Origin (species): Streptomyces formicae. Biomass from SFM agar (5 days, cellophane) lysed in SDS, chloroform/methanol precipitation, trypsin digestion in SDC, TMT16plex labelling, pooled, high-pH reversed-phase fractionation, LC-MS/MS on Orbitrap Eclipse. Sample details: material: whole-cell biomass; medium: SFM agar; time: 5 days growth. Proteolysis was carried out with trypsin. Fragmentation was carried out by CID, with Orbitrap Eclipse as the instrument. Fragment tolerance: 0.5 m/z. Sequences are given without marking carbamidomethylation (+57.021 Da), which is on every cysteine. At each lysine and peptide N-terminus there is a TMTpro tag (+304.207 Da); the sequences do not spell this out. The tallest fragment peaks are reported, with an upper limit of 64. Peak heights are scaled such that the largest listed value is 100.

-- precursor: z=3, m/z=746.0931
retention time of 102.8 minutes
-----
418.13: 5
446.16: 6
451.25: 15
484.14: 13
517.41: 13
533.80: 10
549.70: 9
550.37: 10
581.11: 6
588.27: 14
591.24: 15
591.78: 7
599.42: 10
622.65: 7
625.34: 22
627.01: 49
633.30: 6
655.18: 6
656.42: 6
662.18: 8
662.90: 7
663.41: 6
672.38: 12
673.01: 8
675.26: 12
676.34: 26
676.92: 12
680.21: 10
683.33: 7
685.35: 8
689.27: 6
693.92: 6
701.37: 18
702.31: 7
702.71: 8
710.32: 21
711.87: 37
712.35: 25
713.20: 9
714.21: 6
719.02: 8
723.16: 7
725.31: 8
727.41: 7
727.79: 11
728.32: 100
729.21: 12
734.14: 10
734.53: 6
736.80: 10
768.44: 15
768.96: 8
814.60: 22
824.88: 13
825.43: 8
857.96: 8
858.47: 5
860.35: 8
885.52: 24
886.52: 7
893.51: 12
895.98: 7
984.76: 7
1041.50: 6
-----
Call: LGPIEHDDAVALLAAITGR 99%
PTMs: only the fixed ones
Molecular formula: C93[13C]7H167N25[15N]2O30
Matched intensity: 36%
Bonds covered: 9 of 18
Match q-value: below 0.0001
Observed mass: 2235.257 Da
Peak labels:
y4+	446.16
y5+	517.41
b7++	533.80
y6+ or y17+++	588.27
b8++	591.24
b9++	627.01
b10++	676.34
b4+	685.35
y7+	701.37
y7+ M+1	702.31
y14++ or b11++	711.87
b12++	768.44
y8+ or b5+	814.60
b13++	825.43
y9+	885.52
y9+ M+1	886.52
b15++	895.98
y10+	984.76